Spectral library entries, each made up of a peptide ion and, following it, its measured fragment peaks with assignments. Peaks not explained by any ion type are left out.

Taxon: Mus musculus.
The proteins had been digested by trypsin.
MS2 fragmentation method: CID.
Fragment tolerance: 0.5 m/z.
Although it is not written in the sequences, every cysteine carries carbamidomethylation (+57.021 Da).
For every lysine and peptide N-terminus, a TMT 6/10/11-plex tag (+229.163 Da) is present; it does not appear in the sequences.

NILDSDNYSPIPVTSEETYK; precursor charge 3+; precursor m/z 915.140
376.2[49%] = y1,
539.2[44%] = y2,
540.3[13%] = y2 iso1,
570.2[9%] = b3,
640.2[19%] = y3,
641.6[88%] = y9²⁺,
665.9[36%] = b10-H2O²⁺,
731.4[87%] = b11²⁺,
747.3[45%] = y11²⁺,
769.2[25%] = y4,
770.2[10%] = y4 iso1,
790.5[94%] = y12²⁺,
829.5[50%] = b13²⁺,
880.2[37%] = y5-H2O or b14²⁺,
985.2[16%] = y6,
986.1[11%] = y6 iso1,
1001.4[15%] = b7,
1043.4[15%] = b17-H2O²⁺,
1086.4[33%] = y7,
1103.0[23%] = b18²⁺,
1164.3[46%] = b8,
1165.3[36%] = b8 iso1,
1175.9[100%] = b19-H2O²⁺ or b19-NH3²⁺,
1251.4[48%] = b9,
1252.4[38%] = b9 iso1,
1282.4[60%] = y9,
1461.5[65%] = b11,
1462.5[64%] = b11 iso1,
1492.6[11%] = y11
Confidence: 99%

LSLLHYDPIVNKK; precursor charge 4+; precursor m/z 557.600
376.0[4%] = y1,
397.3[21%] = b5²⁺,
424.3[4%] = y3²⁺,
478.8[12%] = b6²⁺,
524.7[10%] = y9³⁺,
536.4[85%] = b7²⁺,
543.4[5%] = b3,
579.0[100%] = y6²⁺,
636.5[28%] = y7²⁺,
641.4[3%] = b9²⁺,
656.3[14%] = b4,
657.4[4%] = b4 iso1,
690.9[5%] = b10²⁺,
718.1[26%] = y8²⁺
Confidence: 99%

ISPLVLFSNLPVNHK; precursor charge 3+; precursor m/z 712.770
314.2[11%] = y3²⁺,
376.2[23%] = y1,
500.5[31%] = b7²⁺,
513.2[15%] = y2,
543.6[15%] = b8²⁺,
569.3[10%] = y8²⁺,
591.9[9%] = b9-H2O²⁺,
627.2[14%] = y3,
640.1[11%] = b4,
657.3[46%] = b10²⁺,
699.6[20%] = y10²⁺,
739.3[41%] = b5,
740.3[18%] = b5 iso1,
823.3[100%] = y5,
824.3[50%] = y5 iso1,
852.3[38%] = b6,
853.4[27%] = b6 iso1,
881.0[16%] = b14²⁺,
897.6[17%] = y14²⁺,
1313.6[17%] = b10
Confidence: 99%